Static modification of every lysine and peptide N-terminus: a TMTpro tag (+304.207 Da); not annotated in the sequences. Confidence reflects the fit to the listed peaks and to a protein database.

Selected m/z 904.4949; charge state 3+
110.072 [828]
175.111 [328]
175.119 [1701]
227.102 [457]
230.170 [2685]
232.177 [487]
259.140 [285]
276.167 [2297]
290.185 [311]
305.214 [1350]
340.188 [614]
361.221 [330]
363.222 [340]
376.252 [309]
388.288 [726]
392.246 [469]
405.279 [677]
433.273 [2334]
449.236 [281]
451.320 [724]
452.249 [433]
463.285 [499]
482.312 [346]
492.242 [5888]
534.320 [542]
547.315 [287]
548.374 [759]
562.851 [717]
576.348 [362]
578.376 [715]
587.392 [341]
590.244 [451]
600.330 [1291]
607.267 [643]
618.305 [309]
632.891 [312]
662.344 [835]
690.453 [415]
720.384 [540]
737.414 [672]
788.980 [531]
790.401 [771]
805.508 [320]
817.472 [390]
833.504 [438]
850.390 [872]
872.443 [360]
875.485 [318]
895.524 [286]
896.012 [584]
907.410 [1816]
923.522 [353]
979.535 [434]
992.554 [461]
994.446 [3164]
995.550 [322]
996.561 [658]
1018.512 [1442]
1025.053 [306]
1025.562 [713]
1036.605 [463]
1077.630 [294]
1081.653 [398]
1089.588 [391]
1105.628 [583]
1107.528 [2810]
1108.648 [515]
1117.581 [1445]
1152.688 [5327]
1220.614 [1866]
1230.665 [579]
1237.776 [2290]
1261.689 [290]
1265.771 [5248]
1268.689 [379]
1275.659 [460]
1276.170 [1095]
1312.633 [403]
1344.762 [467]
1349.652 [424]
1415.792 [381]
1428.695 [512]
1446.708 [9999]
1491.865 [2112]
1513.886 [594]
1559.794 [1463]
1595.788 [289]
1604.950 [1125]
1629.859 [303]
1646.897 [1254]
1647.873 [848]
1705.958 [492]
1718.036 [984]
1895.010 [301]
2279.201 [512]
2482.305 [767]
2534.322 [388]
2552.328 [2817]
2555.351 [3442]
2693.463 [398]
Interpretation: QTEGKIPELLSGGSVDSETR [99%]
Modified residues: only the fixed ones
Calculated monoisotopic mass: 2710.4634 Da
Precursor mass error: -0.2 ppm
Backbone bonds with an ion: 16 of 19
Taxon: Mus musculus
Measured neutral mass: 2710.463 Da
Order not shown by the fragments: G13-V15, S17-E18
Peak labels: y(1)+ = 175.119; y(2)+ = 276.167; y(4)+ = 492.242; y(5)+ = 607.267; y(8)+ = 850.390; y(9)+ = 907.410; y(10)+ = 994.446; y(11)+ = 1107.528; y(12)+ = 1220.614; y(13)+ = 1349.652; y(14)+ = 1446.708; y(15)+ = 1559.794; y(17)++ = 1025.053; y(18)++ = 1089.588; y(19)+ = 2279.201; b(1)+ = 433.273; b(2)+ = 534.320; b(4)+ = 720.384; b(5)+ = 1152.688; b(6)+ = 1265.771; b(8)+ = 1491.865; b(9)+ = 1604.950; b(10)+ = 1718.036; y(2)-NH3+ = 259.140; y(5)-NH3+ = 590.244; y(14)-H2O+ = 1428.695; a(1)+ = 405.279; a(6)+ = 1237.776; internal PE = 227.102; internal IPE = 340.188; tag ion = 305.214; y(17)++ 13C = 1025.562

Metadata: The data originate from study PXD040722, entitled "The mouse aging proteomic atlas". The sample was obtained from Mus musculus. Sample conditions: strain: C57BL/6J; genotype: wild type; mixed in run: ages 6, 15, 24 and 30 months. Proteolysis: trypsin. Which instrument? Orbitrap Fusion Lumos.